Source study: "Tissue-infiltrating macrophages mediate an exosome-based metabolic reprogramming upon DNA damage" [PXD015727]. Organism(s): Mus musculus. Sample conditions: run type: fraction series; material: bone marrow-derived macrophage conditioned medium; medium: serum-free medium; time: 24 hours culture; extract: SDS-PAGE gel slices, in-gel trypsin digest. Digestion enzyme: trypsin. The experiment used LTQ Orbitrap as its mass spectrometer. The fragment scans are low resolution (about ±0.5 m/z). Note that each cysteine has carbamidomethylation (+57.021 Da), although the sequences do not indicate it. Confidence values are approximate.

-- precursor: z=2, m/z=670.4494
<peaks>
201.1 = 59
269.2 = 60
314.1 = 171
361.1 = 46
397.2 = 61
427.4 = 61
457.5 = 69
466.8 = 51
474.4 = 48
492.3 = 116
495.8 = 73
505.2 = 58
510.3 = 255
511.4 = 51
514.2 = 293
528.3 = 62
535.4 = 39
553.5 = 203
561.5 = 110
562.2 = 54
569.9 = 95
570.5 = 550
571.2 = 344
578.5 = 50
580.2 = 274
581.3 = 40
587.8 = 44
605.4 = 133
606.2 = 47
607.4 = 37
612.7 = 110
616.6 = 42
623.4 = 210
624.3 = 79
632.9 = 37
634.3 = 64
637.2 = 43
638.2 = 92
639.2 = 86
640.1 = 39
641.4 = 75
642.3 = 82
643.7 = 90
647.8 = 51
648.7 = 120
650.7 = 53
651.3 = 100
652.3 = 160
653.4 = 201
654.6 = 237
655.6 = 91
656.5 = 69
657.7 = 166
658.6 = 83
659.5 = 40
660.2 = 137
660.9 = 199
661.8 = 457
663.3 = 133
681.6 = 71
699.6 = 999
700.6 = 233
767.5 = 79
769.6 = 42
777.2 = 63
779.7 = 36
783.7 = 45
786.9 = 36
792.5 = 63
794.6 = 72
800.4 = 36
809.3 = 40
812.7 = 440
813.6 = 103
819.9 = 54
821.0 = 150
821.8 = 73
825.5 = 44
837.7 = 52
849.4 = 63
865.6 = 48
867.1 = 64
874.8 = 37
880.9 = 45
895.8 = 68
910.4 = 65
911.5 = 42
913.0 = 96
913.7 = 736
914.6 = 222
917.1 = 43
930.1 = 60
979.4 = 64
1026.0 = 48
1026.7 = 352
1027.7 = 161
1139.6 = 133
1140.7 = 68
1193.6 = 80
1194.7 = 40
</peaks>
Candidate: SIILTIPKITIK (confident, 99%)
Mods: none; Molecular formula: C64H118N14O16; Backbone bonds with an ion: 6 of 11; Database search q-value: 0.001; Species: Mus musculus
Fragment assignments: 699.6 -> y6 | 913.7 -> y8 | 570.5 -> y10++ | 661.8 -> parent-H2O++ | 812.7 -> y7 | 1026.7 -> y9 | 514.2 -> y9++ | 510.3 -> b5-H2O | 700.6 -> y6 M+1 | 914.6 -> y8 M+1 | 623.4 -> b6-H2O | 314.1 -> b3 | 1027.7 -> y9 M+1 | 1139.6 -> y10 | 813.6 -> y7 M+1 | 624.3 -> b6-H2O M+1 | 641.4 -> b6 | 794.6 -> y7-H2O | 681.6 -> y6-H2O | 1140.7 -> y10 M+1 | 528.3 -> b5 | 427.4 -> b4 | 201.1 -> b2 | 511.4 -> b5-H2O M+1 | 474.4 -> y4